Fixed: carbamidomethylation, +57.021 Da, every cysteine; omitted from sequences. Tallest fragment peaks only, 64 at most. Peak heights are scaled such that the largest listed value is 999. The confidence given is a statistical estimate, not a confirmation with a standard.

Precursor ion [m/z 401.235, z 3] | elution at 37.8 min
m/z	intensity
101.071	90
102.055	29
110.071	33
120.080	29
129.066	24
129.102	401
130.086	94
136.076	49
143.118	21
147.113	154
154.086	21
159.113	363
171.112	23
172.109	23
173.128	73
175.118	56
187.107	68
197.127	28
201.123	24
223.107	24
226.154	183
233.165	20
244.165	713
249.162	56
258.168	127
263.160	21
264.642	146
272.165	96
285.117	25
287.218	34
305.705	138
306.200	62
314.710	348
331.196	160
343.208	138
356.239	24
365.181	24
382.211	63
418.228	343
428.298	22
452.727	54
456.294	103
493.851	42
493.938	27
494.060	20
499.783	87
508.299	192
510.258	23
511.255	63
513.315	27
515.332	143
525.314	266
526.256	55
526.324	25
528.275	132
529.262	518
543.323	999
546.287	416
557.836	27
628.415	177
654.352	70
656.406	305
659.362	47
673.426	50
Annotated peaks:
ion	m/z
y1 +K	147.113
y2 +P	244.165
y3 +S	331.196
y4 +S	418.228
y5 +Q	546.287
y9²⁺	508.299
y10²⁺ +V	557.836
b2 +SV	187.107
b3 +R	343.208
b3²⁺	172.109
b4 +L	456.294
b5 +S	543.323
b5²⁺	272.165
b6 +I	656.406
y1-H2O	129.102
y1-NH3	130.086
y2-H2O	226.154
y5-H2O	528.275
y5-NH3	529.262
y5-H2O²⁺	264.642
y9-NH3²⁺	499.783
b5-H2O	525.314
b5-H2O²⁺	263.160
a2	159.113
a4	428.298
a5	515.332
a6	628.415
internal-LS-CO	173.128
internal-LS	201.123
imm Q	101.071
Best candidate: SVRLSIQSSPK (high, 99%)
Modifications: none; Chemical formula: C51H92N16O17; Monoisotopic mass: 1200.6826 Da; Share of listed intensity explained: 79%; Cleavages seen: 10 of 10; Source protein: Coagulation factor XIII A chain (F13A1, P00488)

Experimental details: Organism(s): Homo sapiens. The sample: clinical group: acute myeloid leukemia; method: Q Exactive LC-MS/MS. The protease here was trypsin. Fragmentation method: HCD.